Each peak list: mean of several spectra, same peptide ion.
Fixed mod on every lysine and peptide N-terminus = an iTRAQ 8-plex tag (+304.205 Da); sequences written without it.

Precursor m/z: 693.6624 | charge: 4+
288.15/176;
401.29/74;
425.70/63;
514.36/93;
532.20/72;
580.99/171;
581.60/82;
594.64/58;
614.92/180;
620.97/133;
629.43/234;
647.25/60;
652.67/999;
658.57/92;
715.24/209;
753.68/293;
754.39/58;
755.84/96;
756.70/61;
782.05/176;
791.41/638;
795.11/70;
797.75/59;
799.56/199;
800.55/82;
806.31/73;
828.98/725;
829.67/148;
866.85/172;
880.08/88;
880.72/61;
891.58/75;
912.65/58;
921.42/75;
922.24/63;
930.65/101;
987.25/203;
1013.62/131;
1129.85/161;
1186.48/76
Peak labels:
629.43 → y5
987.25 → b12^2+
799.56 → y7
288.15 → y2
580.99 → y10^2+
1129.85 → b15^2+
1013.62 → y9
930.65 → b11^2+
755.84 → b8^2+
514.36 → y4
880.08 → b10^2+
800.55 → y7 iso1
1186.48 → b16^2+
921.42 → b11-H2O^2+
401.29 → y3
806.31 → b9^2+
532.20 → b2
425.70 → b5^2+
912.65 → y8
Top hit: INGNFIDKTFTIVADILLR - 99%
Formula: C114[13C]14H211N31[15N]2O34
Monoisotopic mass: 2770.6207 Da
Share of listed intensity explained: 34%
Bonds covered: 11 of 18
Organism: Arabidopsis thaliana

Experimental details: This one is from Arabidopsis thaliana. Peptide fragmentation: CID. The fragment scans are low resolution (about ±0.5 m/z).